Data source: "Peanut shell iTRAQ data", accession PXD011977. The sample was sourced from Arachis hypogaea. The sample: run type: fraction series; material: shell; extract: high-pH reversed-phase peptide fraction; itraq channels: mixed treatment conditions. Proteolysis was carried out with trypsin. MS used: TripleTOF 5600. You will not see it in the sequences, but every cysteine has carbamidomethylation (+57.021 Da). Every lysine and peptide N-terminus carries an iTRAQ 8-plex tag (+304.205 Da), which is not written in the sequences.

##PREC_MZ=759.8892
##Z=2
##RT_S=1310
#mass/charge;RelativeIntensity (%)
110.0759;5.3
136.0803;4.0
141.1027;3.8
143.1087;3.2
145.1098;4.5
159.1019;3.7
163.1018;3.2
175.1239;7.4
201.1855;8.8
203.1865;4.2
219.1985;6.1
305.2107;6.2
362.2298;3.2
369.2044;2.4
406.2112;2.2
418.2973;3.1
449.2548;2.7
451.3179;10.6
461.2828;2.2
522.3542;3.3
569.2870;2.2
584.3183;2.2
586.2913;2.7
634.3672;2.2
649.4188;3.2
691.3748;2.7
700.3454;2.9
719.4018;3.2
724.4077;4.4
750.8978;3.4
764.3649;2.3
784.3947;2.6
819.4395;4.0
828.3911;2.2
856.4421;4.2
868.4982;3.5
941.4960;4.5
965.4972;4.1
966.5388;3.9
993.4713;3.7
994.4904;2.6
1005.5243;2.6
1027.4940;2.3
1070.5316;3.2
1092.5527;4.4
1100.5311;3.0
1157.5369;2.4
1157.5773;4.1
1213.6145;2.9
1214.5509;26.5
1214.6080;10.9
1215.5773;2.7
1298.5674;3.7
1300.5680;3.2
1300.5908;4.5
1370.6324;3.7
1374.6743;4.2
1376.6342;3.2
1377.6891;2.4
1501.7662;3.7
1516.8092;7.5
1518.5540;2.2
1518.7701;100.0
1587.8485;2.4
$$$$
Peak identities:
305.21 → tag ion
362.23 → b1
406.21 → y3-NH3
586.29 → y4
700.35 → y5
750.90 → precursor-H2O²⁺
819.44 → b5
828.39 → y6
941.50 → y7
1070.53 → y8
1157.58 → y9
Interpretation: GSELQNYFTR
ID confidence: 90%
Other contenders: none close
Modified residues: only the fixed ones
Precursor error: -9.4 ppm
Cleavages seen: 6 of 9
Protein's organism: Arachis hypogaea
Measured neutral mass: 1517.764 Da
Residues whose order the peaks leave open: Y7-R10